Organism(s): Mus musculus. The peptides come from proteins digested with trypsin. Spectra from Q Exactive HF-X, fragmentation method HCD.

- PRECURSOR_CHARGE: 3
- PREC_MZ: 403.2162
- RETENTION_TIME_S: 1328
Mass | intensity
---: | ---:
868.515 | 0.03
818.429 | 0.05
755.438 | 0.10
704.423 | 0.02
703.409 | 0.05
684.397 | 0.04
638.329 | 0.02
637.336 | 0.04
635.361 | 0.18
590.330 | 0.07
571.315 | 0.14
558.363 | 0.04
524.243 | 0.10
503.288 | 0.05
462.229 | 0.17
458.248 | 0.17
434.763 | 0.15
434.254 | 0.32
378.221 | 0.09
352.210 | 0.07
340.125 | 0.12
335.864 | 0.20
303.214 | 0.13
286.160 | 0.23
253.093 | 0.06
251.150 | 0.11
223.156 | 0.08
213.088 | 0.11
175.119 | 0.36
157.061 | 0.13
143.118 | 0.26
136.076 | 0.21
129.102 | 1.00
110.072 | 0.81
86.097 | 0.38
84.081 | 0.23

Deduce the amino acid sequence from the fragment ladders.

The precursor at m/z 403.2162, charge 3+, has a neutral mass of 1206.627 Da.

y ladder, starting at 19.018 for water plus a proton, read from the C-terminus:
y1 175.119: +156.101 = R
y2 303.214: +128.095 = K
y3 434.254: +131.040 = M
y4 571.315: +137.061 = H
y5 684.397: +113.082 = L/I
y6 755.438: +71.041 = A
y7 868.515: +113.077 = L/I
The whole peptide (MH+) lies 339.12 above the last y ion, matching a gap that this step does not resolve

The b ladder begins at 1.007 (a proton) and is read from the N-terminus:
b 340.125: +339.118 = a gap that this step does not resolve
b 524.243: +184.118 = a gap consistent with A + L/I
b 637.336: +113.093 = L/I

Result: [339.118 Da]LALHMKR, incomplete where a mass is shown. I and L are not distinguished.

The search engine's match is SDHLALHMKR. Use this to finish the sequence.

The gap of 339.118 is SDH, calculated 339.118.
The whole peptide comes to 1206.629 Da, against 1206.627 measured.

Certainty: high
Annotation: 84.081 = K-NH3 immonium | 86.097 = L/I immonium | 110.072 = H immonium | 175.119 = y1 | 223.156 = int HL-CO | 251.150 = int HL | 253.093 = int DH | 286.160 = y4++ | 303.214 = y2 | 335.864 = y8+++ | 340.125 = b3 | 378.221 = y6++ | 434.254 = y3 | 434.763 = y7++ | 503.288 = y8++ | 524.243 = b5 | 571.315 = y4 | 637.336 = b6 | 684.397 = y5 | 755.438 = y6 | 868.515 = y7